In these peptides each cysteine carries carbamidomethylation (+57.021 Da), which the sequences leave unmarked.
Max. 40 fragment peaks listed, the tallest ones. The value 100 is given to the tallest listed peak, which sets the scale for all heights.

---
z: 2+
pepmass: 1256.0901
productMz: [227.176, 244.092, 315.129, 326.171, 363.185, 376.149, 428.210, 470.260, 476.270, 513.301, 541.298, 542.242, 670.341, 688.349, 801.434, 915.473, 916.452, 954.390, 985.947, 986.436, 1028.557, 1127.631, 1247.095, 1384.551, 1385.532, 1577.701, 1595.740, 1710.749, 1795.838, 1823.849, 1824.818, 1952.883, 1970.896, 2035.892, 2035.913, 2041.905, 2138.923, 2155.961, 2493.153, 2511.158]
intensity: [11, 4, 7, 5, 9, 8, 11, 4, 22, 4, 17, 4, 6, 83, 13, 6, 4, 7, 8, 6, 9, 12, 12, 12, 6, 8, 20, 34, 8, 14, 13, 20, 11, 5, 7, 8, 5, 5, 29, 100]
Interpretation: IIENAPYDSVEDVLNIPDLSEK + a calcium ion in place of two protons (+37.947 Da) (site open)
Estimated confidence: 90%
Precursor neutral mass: 2510.166 Da
Interpreted peaks: 227.176 [b2]; 244.092 [internal-EN]; 315.129 [internal-ENA]; 326.171 [internal-IPD]; 363.185 [y3]; 376.149 [internal-PYD]; 428.210 [internal-IENA]; 470.260 [b4]; 476.270 [y4]; 513.301 [a5]; 541.298 [b5]; 542.242 [internal-PDLSE]; 670.341 [y6-H2O]; 688.349 [y6]; 801.434 [y7]; 915.473 [y8]; 916.452 [b8]; 985.947 [y17²⁺]; 986.436 [b9-NH3]; 1028.557 [y9]; 1127.631 [y10]; 1247.095 [prec-H2O²⁺]; 1384.551 [b12]; 1595.740 [y14]; 1710.749 [b15]; 1795.838 [a16]; 1823.849 [b16]; 1952.883 [y17-H2O]; 1970.896 [y17]; 2035.913 [b18]; 2041.905 [y18]; 2138.923 [y19-NH3]; 2155.961 [y19]

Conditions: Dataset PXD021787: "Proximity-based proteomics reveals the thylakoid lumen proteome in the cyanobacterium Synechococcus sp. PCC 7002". Organisms in this study: Synechococcus sp. and Picosynechococcus sp. PCC 7002. Sample details: strain: PCC 7002; material: cells; medium: A+ medium, 37 °C, continuous light; treatment: biotin-phenol 2.5 mM 30 min then H2O2 10 mM 1 min (APEX2 labelling); extract: streptavidin enrichment of biotinylated proteins, on-bead trypsin digest. Protein cleavage by trypsin. Analysis was carried out on Q Exactive HF-X. Note that fragments of known charge are reported as if singly charged.